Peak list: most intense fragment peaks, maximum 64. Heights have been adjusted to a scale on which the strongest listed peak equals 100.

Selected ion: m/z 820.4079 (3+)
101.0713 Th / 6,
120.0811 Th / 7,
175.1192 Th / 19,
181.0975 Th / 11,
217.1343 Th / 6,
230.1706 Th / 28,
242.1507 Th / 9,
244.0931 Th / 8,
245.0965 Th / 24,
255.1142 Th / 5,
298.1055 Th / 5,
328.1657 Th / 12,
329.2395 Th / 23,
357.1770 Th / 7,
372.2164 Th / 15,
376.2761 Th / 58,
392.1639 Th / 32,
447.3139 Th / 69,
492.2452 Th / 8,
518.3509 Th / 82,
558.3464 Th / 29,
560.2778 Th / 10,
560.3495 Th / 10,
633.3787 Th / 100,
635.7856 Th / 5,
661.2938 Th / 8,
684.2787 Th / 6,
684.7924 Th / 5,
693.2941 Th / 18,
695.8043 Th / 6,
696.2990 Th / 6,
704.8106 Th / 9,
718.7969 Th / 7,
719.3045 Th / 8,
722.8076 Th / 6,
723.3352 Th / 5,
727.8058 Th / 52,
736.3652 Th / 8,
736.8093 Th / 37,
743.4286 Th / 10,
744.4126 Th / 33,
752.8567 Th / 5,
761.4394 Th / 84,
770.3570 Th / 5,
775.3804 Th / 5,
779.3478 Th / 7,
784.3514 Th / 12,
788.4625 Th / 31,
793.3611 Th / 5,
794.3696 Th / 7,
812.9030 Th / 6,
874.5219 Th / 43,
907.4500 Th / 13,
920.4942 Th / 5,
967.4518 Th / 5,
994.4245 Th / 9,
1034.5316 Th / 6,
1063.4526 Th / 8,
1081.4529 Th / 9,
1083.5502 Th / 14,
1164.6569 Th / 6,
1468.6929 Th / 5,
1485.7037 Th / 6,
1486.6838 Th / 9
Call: M[Oxidation]PFPVNHGASSEDSLLQDAAK[TMT6plex] (moderate); else MP[Oxidation]FPVNHGASSEDSLLQDAAK[TMT6plex] (very weak)
Species: Rattus norvegicus
Fragment assignments (best match): {"101.0713": "immonium Q", "120.0811": "immonium F", "181.0975": "b2-CH4SO", "230.1706": "cleaved tag", "242.1507": "internal-LQ", "244.0931": "internal-QD", "245.0965": "b2", "328.1657": "b3-CH4SO", "357.1770": "internal-LQD", "372.2164": "y5-H2O++", "376.2761": "y1", "392.1639": "b3", "447.3139": "y2", "518.3509": "y3", "633.3787": "y4", "635.7856": "b12++", "693.2941": "b13++", "727.8058": "b14-H2O++", "736.8093": "b14++", "743.4286": "y5-H2O", "744.4126": "y5-NH3", "761.4394": "y5", "784.3514": "b15-H2O++", "793.3611": "b15++", "874.5219": "y6", "967.4518": "b9", "1034.5316": "y18++"}

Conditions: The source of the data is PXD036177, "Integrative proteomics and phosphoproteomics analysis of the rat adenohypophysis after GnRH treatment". The sample analysed here came from Rattus norvegicus. Conditions of this sample: material: adenohypophysis; multiplexed conditions: negative control and GnRH (gonadorelin) treated. The protease here was trypsin. Spectra were recorded on Q Exactive HF using HCD fragmentation.